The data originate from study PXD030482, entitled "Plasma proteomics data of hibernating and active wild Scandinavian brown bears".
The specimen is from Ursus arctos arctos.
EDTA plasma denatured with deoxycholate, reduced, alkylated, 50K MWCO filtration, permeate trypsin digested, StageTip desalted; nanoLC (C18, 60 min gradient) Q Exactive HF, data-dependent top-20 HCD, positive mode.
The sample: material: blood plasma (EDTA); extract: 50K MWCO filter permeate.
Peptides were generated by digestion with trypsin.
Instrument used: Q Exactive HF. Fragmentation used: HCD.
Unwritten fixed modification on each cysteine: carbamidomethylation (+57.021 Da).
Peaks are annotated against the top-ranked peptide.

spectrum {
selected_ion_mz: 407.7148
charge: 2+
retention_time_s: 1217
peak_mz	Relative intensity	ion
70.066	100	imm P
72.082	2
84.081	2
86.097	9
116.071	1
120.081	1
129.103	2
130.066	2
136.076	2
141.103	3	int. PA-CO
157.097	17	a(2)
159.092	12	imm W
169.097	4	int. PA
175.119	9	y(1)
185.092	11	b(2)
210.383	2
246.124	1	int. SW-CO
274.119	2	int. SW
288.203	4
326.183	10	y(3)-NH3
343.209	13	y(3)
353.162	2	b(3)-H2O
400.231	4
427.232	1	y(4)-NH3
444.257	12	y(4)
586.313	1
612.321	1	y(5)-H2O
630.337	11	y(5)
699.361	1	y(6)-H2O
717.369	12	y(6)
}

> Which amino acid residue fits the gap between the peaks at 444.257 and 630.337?
Gap 186.080: tryptophan (W), residue mass 186.079.

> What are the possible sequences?
PSWTPAR 99%